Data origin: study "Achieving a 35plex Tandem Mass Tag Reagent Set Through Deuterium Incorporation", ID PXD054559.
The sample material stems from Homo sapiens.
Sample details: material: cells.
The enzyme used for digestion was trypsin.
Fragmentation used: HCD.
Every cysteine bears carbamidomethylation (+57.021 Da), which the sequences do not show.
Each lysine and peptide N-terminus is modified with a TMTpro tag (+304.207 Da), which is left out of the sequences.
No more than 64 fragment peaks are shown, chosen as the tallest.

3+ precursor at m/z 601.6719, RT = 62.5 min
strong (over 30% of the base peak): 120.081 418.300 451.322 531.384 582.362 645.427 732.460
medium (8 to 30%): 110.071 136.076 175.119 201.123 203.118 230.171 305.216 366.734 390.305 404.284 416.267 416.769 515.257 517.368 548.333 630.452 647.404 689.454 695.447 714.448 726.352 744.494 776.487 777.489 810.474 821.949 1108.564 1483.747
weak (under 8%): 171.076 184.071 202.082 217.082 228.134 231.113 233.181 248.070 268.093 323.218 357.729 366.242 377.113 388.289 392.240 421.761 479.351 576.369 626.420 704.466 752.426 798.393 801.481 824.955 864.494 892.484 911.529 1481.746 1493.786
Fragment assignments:
451.322,y1 +K
582.362,y2 +M
695.447,y3 +L
810.474,y4 +D
911.529,y5 +T
418.300,b1 +I
531.384,b2 +L
645.427,b3 +N
732.460,b4 +S
892.484,b5 +C
1108.564,b7 +TD
714.448,b4-18
390.305,a1
704.466,a4
864.494,a5
184.071,internal NS-18
202.082,internal NS
217.082,internal TD
228.134,internal LN
248.070,internal SC
377.113,internal CTD
305.216,cleaved tag
Plausible peptides:
#1 ILNSCTDLMK, probability 0.99
Calculated mass: 1801.9927 Da; Explained intensity: 56%; From protein: Huntingtin-interacting protein 1-related protein (HIP1R, O75146); Protein positions: 823-832; Neutral mass: 1801.994 Da; Order taken from the database: none